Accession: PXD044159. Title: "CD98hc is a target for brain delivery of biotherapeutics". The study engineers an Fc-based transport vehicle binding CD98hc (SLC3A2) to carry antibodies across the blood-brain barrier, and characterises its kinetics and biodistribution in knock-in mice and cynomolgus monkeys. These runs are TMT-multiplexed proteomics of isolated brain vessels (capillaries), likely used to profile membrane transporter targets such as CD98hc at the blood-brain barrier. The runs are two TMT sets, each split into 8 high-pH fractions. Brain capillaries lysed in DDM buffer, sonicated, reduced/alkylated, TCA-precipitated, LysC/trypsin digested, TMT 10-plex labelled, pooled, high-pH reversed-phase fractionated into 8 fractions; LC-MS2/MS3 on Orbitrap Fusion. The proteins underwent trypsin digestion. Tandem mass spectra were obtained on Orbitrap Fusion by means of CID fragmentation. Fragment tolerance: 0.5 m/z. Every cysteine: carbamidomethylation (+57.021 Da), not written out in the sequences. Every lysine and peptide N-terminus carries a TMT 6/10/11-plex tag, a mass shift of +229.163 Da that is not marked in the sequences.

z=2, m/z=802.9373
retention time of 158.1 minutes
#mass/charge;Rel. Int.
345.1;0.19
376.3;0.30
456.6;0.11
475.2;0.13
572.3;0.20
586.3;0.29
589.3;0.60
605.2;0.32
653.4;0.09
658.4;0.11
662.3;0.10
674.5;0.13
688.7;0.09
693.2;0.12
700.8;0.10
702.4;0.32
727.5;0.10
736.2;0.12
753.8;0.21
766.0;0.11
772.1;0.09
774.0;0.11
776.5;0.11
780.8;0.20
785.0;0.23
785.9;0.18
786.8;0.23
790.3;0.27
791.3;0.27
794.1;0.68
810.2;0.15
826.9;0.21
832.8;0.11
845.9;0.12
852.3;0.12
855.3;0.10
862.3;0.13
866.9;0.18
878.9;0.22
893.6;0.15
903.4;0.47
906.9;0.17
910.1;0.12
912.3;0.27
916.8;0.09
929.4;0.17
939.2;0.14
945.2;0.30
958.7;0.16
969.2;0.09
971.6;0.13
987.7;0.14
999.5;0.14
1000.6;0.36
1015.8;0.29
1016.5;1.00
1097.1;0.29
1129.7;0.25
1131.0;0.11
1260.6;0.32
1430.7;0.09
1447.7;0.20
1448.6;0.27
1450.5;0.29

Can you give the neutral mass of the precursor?
Evaluating 2 × (m/z − 1.00728) gives 1603.860 Da.

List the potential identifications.
* DMEANLLPGFLR [99%]

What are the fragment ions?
{"345.1": "b1", "475.2": "y4-17", "572.3": "y5-17", "589.3": "y5", "605.2": "b3", "658.4": "b4-18", "702.4": "y6", "790.3": "b5", "794.1": "precursor-18^2+", "903.4": "b6", "929.4": "y8", "999.5": "b7-17", "1000.6": "y9", "1016.5": "b7", "1129.7": "y10", "1260.6": "y11", "1430.7": "b11"}